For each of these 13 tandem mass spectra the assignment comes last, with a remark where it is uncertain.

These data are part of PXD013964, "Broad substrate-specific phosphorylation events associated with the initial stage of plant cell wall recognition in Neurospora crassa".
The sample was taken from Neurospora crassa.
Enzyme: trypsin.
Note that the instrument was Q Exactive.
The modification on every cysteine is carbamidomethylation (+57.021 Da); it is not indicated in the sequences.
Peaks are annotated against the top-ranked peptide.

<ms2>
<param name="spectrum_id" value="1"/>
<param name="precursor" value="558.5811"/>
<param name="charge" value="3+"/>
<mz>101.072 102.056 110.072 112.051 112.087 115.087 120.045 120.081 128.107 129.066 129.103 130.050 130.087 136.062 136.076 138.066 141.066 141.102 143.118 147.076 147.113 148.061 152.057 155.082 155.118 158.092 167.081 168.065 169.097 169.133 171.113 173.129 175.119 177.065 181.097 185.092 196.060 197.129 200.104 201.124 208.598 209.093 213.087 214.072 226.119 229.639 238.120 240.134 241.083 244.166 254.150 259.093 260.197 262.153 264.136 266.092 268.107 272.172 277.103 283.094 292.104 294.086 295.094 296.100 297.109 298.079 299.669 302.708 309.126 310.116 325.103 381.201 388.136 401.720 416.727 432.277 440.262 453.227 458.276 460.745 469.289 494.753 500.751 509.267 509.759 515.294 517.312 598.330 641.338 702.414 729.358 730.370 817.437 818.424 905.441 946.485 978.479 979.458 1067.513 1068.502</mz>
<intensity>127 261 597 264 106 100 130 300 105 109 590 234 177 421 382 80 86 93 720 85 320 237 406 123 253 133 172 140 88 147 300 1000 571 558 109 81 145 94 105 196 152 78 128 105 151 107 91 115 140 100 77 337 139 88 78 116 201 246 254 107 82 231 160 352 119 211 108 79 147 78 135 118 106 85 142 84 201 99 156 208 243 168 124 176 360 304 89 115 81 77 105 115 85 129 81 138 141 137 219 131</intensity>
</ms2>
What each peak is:
immonium H	110.07
immonium R-NH3	112.09
y1-NH3	158.09
a2	173.13
y1	175.12
b2	201.12
y4++	229.64
y2	262.15
y4-H2O	440.26
y4	458.28
y6-H3PO4	641.34
y10-H3PO4	1067.51
Shortlist:
1) SINGHPVDDNS[+79.9663]PVSR | highly likely
Modifications: phosphorylation on S11
Elemental formula: C65H105N22O28P
Precursor mass error: +0.5 ppm

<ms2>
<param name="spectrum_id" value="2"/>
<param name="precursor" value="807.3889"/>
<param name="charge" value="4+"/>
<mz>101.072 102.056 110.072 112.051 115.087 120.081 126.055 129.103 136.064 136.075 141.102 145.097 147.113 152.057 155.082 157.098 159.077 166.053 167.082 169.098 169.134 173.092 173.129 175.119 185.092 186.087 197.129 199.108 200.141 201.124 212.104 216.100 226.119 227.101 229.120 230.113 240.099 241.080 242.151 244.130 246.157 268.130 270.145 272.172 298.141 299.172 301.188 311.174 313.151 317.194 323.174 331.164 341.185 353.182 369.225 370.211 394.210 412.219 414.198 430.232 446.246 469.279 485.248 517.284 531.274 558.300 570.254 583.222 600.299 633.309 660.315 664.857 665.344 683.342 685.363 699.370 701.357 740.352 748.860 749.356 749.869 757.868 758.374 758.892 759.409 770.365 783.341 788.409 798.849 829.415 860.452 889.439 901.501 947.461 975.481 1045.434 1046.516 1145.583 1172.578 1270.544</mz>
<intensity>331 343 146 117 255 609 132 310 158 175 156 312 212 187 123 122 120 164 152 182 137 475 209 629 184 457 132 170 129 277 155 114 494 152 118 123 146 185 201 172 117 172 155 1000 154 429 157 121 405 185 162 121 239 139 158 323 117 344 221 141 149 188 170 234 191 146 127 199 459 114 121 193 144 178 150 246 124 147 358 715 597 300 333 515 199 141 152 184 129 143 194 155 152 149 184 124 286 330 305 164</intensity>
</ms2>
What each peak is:
immonium Q	101.07
immonium F	120.08
a2	145.10
b2-H2O	155.08
b2	173.09
y1	175.12
internal-AAS-H2O	212.10
b3-H2O	226.12
internal-AAS	230.11
b3	244.13
y2	272.17
b4-H2O	313.15
b4	331.16
b5-H2O	412.22
internal-PSTQ	414.20
b5	430.23
y5-H3PO4	485.25
y5	583.22
internal-PSSSLQ	600.30
b8-H2O	683.34
y7-H3PO4	685.36
b8	701.36
b9-H2O	770.37
y7	783.34
y9-H3PO4	947.46
y9	1045.43
y11-H3PO4	1172.58
y11	1270.54
Shortlist:
1) TAASVPSSSLQVPSTQSSIQPQFDSLGSS[+79.9663]PR | more likely than not
2) TAASVPSSSLQVPSTQSSIQPQFDSLGS[+79.9663]SPR | less likely
Same sequence; the site is what is uncertain.

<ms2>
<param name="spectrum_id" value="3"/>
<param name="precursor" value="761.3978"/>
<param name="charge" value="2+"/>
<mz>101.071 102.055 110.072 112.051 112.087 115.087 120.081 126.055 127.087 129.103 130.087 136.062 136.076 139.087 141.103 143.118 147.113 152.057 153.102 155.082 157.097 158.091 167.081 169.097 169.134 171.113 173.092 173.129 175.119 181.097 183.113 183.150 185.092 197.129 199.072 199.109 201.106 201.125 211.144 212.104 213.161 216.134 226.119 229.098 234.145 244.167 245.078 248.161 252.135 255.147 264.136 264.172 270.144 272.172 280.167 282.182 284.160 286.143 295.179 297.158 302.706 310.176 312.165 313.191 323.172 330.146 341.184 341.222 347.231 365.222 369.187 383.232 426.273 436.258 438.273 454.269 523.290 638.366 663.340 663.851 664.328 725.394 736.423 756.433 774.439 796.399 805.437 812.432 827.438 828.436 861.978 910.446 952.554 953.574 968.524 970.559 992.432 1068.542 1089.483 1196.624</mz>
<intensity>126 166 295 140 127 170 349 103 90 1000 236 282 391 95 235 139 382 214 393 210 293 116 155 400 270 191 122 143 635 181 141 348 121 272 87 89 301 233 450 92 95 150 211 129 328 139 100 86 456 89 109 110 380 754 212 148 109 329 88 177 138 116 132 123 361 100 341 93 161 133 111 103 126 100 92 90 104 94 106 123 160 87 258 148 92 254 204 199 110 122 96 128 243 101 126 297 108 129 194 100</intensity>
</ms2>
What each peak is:
y1-H2O	129.10
y1-NH3	130.09
y1	147.11
a2	183.15
b2	211.14
y2-H2O	216.13
y2	234.15
b3-H2O	264.17
b3	282.18
y3	347.23
b4-H2O	365.22
b4	383.23
a5	426.27
b5-H2O	436.26
b5	454.27
y8-H3PO4	774.44
y10-H3PO4	970.56
y10	1068.54
Shortlist:
1) LPATAPVS[+79.9663]SASILSK | about even
2) LPATAPVSS[+79.9663]ASILSK | less likely
3) LPATAPVSSAS[+79.9663]ILSK | less likely
Same sequence; the site is what is uncertain.

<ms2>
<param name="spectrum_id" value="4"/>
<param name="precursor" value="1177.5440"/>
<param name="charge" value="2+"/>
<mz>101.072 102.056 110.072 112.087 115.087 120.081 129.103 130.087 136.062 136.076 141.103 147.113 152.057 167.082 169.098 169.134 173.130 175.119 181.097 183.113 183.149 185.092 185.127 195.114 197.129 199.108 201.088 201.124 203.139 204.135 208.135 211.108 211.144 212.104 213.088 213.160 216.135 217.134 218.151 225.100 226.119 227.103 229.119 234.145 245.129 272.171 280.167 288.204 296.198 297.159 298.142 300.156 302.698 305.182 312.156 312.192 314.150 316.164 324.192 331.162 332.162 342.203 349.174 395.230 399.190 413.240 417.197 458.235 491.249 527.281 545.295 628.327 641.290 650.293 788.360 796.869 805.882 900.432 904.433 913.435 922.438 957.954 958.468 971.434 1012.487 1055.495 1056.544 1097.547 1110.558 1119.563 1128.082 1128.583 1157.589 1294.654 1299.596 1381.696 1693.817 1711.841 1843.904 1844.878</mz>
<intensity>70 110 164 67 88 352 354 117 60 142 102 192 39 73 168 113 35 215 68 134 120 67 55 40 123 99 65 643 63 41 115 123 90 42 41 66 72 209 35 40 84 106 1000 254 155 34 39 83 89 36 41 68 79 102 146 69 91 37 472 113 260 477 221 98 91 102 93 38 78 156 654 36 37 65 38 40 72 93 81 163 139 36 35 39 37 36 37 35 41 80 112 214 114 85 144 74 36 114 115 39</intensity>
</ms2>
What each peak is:
a1	102.06
immonium H	110.07
immonium R-NH3	112.09
immonium F	120.08
y1-H2O	129.10
y1-NH3	130.09
internal-AP-CO	141.10
y1	147.11
internal-AP	169.10
internal-PV-CO	169.13
internal-LA	185.13
internal-PV	197.13
a2	201.12
b2-H2O	211.11
internal-VL	213.16
y2-H2O	216.14
internal-PF-CO	217.13
internal-SH	225.10
b2	229.12
y2	234.15
internal-PF	245.13
internal-PVD	312.16
internal-PFS-H2O	314.15
internal-APF	316.16
b3-H2O	324.19
y3-H2O	331.16
internal-PFS	332.16
b3	342.20
y3	349.17
b4-H2O	395.23
internal-PVDS	399.19
b4	413.24
y5-H2O	527.28
y5	545.30
y6-H3PO4	628.33
y17-H3PO4++	922.44
y18-H3PO4++	957.95
y17++	971.43
y10-H3PO4	1056.54
y11-H3PO4	1157.59
y12-H3PO4	1294.65
y13-H3PO4	1381.70
b16-H3PO4	1711.84
Shortlist:
1) EVLAPFSMSHTNGRTT[+79.9663]PVDSK | highly likely
2) EVLAPFSMSHTNGRT[+79.9663]TPVDSK | less likely
Same sequence; the site is what is uncertain.
Modifications: phosphorylation on T16
Elemental formula: C97H157N28O36PS
Precursor mass error: -1.7 ppm

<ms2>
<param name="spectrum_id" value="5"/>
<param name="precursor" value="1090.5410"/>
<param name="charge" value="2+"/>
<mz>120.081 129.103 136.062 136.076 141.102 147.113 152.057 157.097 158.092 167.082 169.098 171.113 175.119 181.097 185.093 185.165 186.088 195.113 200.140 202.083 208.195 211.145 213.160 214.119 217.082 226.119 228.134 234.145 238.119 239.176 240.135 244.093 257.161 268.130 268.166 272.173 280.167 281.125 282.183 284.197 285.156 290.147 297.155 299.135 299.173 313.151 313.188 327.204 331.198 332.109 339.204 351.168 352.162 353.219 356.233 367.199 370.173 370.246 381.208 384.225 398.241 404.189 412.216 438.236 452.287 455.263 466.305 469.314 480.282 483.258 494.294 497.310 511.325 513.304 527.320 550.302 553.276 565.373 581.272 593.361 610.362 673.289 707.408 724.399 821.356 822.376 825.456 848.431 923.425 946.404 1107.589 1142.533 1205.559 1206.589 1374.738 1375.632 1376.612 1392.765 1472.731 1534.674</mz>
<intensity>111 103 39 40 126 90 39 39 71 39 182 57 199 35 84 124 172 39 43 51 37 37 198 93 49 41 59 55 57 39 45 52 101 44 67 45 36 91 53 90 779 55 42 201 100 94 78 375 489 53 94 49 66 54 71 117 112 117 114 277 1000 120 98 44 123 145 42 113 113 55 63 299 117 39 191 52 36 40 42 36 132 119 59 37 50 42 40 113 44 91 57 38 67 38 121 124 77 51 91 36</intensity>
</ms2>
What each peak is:
y1-H2O	129.10
y1	147.11
a2	185.17
b2	213.16
internal-VGG	214.12
internal-AVG	228.13
y2	234.15
internal-PAV	268.17
internal-LPA	282.18
internal-AVL	284.20
internal-VNA	285.16
y3-H2O	313.19
b3	327.20
y3	331.20
a4	370.25
internal-VNAV	384.23
b4	398.24
a5	469.31
b5-NH3	480.28
b5	497.31
y5	527.32
b6-NH3	593.36
y6-H3PO4	610.36
y7-H3PO4	724.40
y7	822.38
y8	923.43
y12-H3PO4	1205.56
Shortlist:
1) IVNAVLPAVGGS[+79.9663]VTNT[+79.9663]PVPSK | almost certain
Modifications: phosphorylation on S12 and phosphorylation on T16
Elemental formula: C90H156N24O34P2
Precursor mass error: -0.8 ppm

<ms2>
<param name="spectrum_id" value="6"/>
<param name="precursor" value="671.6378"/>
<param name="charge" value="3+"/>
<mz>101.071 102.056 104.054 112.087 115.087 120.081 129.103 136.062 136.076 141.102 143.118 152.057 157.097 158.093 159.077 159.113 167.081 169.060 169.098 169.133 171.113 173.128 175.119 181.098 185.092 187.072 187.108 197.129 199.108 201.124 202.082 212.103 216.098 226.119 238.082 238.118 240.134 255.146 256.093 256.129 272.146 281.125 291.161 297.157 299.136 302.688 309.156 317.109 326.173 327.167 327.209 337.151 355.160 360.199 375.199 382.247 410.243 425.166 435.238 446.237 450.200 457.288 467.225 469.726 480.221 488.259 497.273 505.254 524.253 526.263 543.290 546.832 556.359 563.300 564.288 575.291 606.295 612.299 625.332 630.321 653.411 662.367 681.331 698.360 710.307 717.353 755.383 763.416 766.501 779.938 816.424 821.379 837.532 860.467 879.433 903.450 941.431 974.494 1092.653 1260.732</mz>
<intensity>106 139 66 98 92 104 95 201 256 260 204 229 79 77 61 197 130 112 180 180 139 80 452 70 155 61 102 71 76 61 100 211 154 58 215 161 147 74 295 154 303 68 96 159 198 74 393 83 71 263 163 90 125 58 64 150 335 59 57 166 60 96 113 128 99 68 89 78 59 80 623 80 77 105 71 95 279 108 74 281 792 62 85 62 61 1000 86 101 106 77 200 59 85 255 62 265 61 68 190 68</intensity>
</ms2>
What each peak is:
immonium Q	101.07
immonium E	102.06
immonium R-NH3	112.09
a2	143.12
y1-NH3	158.09
b2	171.11
y1	175.12
internal-SPA-H2O	238.12
b3-H3PO4	240.13
internal-SPA	256.13
y5++	272.15
b4-H3PO4	297.16
internal-SND	317.11
internal-SPAA	327.17
y3	375.20
b5-H3PO4	410.24
y4	446.24
b6-H3PO4	497.27
y5-NH3	526.26
y5	543.29
b7-H3PO4	625.33
y6	630.32
y7	717.35
y8	816.42
y9	903.45
b10-H3PO4	941.43
y10	974.49
Shortlist:
1) GLS[+79.9663]GLSQSNDASVSSPAAER | about even
2) GLSGLSQS[+79.9663]NDASVSSPAAER | less likely
3) GLSGLS[+79.9663]QSNDASVSSPAAER | less likely
Same sequence; the site is what is uncertain.

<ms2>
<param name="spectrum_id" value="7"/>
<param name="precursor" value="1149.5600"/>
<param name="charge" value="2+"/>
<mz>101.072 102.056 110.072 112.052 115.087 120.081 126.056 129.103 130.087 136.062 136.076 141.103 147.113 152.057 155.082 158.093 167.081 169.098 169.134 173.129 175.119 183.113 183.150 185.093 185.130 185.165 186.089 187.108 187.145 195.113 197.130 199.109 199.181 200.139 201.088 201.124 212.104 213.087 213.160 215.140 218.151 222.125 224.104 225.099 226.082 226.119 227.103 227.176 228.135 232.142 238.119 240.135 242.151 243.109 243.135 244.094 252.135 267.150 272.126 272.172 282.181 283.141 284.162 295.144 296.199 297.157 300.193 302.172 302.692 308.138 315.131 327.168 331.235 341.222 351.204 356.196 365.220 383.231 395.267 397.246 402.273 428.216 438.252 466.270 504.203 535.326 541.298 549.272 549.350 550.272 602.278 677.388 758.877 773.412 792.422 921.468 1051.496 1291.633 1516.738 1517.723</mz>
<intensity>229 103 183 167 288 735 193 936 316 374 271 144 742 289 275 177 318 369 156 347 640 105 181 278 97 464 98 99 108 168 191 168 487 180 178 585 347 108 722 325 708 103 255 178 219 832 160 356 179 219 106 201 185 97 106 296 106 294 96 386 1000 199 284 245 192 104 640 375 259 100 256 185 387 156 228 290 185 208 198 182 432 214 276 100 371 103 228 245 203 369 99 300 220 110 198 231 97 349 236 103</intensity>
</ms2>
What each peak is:
immonium Q	101.07
immonium E	102.06
immonium F	120.08
y1-H2O	129.10
y1-NH3	130.09
y1	147.11
a2	185.17
internal-GAG	186.09
y2-H2O	200.14
y2-NH3	201.12
b2	213.16
y2	218.15
internal-PGA	226.12
internal-GAN	243.11
b3-H2O	282.18
internal-PGAG	283.14
internal-SIT-H2O	284.16
b3	300.19
internal-SIT	302.17
y3	331.24
b4-H2O	395.27
y4	402.27
y15++	758.88
y7	792.42
y8	921.47
y12	1291.63
y15	1516.74
Shortlist:
1) VLSITTS[+79.9663]PGAGANQEDQFALAK | about even
2) VLSIT[+79.9663]TSPGAGANQEDQFALAK | less likely
3) VLSITT[+79.9663]SPGAGANQEDQFALAK | less likely
Same sequence; the site is what is uncertain.

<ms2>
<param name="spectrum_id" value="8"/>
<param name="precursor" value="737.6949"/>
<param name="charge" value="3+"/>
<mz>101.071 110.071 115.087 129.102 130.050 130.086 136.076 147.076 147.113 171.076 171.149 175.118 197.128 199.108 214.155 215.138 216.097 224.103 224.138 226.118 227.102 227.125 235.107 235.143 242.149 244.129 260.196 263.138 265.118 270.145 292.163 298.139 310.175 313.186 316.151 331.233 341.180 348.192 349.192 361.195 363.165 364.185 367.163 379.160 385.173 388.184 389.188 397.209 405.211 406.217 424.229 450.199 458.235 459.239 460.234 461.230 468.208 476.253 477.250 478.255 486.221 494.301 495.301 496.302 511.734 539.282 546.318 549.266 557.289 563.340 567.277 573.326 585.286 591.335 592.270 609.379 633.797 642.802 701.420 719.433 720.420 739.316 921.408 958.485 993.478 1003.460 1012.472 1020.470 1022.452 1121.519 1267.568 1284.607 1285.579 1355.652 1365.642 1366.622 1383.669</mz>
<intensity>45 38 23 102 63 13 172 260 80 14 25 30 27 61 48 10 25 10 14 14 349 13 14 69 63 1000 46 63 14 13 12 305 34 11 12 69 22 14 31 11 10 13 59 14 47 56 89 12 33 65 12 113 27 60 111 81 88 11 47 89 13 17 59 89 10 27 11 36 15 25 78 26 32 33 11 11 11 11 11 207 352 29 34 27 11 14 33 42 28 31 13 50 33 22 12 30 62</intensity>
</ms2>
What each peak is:
immonium Q	101.07
immonium H	110.07
y1-NH3	130.05
immonium Y	136.08
y1	147.08
y2-H2O	226.12
y2-NH3	227.10
a2	235.14
y2	244.13
b2	263.14
internal-TPA	270.15
internal-PEA	298.14
b3	364.19
internal-PEAS	385.17
internal-VPEA	397.21
internal-PEAST	486.22
y6-NH3	585.29
b13-H2O++	633.80
b13++	642.80
b10	1012.47
b13-NH3	1267.57
b13	1284.61
b14-H2O	1365.64
b14-NH3	1366.62
b14	1383.67
Shortlist:
1) VYTPAHTNGATNGVPEASTVPQ | highly likely
Modifications: none
Elemental formula: C95H147N27O34
Precursor mass error: +1.1 ppm

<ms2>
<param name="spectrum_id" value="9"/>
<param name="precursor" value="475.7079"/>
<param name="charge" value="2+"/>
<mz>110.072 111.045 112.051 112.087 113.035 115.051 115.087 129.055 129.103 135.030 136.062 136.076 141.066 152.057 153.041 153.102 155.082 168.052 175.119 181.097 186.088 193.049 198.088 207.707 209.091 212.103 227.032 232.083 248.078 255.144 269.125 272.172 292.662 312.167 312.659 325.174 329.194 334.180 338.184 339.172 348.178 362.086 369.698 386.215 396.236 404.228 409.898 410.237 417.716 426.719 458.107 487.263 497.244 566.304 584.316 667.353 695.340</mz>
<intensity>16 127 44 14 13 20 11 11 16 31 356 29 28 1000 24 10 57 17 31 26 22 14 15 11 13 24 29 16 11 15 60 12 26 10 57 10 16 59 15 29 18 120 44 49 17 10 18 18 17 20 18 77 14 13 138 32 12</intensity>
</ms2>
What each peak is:
immonium H	110.07
immonium R-NH3	112.09
y1	175.12
y3-H2O	386.22
y3	404.23
precursor-H3PO4++	426.72
Shortlist:
1) S[+79.9663]HLETQR | less likely
2) SHLET[+79.9663]QR | less likely
Same sequence; the site is what is uncertain.

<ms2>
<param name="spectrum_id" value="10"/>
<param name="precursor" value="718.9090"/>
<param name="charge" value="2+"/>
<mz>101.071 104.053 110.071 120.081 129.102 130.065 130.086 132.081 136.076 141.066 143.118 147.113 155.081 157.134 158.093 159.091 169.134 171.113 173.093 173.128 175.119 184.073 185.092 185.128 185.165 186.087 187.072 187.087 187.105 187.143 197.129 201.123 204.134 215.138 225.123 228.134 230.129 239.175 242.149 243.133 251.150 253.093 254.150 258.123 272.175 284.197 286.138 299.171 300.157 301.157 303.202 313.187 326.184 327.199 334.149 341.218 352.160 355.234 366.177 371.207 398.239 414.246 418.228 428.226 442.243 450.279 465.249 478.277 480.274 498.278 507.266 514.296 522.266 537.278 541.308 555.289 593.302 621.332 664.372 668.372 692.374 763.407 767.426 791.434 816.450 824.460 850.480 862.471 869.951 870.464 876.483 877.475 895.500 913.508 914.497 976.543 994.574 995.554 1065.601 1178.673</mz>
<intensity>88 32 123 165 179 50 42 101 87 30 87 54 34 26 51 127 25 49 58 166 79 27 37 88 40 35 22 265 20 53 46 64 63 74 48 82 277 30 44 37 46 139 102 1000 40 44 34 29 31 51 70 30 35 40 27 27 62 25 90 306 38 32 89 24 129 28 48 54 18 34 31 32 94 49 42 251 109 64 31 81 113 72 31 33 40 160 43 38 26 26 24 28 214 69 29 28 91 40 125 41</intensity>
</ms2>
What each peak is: none
Shortlist: no peptide assigned

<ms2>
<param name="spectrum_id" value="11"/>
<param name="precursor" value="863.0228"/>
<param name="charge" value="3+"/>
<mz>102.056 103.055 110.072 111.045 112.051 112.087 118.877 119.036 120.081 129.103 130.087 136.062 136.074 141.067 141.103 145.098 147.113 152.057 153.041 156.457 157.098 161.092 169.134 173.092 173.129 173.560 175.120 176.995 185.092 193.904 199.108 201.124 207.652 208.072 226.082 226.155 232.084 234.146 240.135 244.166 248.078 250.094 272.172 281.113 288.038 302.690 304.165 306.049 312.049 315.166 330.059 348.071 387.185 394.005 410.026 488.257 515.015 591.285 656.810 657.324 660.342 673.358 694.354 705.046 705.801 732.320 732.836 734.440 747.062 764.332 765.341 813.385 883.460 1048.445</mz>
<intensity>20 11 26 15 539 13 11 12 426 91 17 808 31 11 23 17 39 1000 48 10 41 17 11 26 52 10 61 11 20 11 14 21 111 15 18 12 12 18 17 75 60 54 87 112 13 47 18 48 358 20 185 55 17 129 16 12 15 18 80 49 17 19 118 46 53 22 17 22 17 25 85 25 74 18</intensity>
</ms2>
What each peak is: none
Shortlist: unknown

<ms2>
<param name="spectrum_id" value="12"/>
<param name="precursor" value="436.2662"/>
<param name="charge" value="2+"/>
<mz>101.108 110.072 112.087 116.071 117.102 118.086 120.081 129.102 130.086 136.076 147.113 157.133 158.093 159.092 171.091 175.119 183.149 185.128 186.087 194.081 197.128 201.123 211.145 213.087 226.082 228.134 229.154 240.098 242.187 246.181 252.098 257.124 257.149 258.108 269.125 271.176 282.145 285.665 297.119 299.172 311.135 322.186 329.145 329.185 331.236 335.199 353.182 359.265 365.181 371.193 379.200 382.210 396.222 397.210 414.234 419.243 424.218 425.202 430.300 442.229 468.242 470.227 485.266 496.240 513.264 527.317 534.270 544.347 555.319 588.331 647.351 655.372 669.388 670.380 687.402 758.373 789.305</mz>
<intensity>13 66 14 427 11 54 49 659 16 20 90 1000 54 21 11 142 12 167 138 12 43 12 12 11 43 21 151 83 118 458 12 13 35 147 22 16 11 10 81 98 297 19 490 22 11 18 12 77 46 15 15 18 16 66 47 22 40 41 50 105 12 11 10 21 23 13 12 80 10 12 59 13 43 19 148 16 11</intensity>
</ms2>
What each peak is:
immonium K	101.11
y1-H2O	129.10
y1-NH3	130.09
y1	147.11
y2-NH3	229.15
y2	246.18
y3	359.27
a4	414.23
b4-H2O	424.22
b4-NH3	425.20
y4	430.30
b4	442.23
b5-NH3	496.24
b5	513.26
Shortlist:
1) DTKPALVK | about even

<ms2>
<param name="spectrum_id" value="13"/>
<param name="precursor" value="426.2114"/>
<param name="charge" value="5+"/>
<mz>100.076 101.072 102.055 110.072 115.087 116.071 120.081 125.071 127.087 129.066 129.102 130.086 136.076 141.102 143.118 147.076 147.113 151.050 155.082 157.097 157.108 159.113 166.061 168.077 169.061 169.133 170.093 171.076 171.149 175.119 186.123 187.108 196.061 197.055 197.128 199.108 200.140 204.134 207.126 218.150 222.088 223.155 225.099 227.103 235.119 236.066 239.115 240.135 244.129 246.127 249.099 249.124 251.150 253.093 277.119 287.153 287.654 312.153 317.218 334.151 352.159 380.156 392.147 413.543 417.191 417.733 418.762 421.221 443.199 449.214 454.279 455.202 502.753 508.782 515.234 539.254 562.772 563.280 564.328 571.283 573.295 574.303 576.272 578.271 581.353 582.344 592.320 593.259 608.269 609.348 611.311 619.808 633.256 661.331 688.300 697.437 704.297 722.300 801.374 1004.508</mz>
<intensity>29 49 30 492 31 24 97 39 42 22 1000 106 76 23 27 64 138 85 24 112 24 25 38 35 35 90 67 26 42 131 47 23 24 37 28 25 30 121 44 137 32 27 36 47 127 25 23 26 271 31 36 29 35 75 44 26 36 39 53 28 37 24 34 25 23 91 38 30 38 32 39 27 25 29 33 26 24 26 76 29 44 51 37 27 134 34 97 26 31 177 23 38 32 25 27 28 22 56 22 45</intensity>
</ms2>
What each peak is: none
Shortlist: none found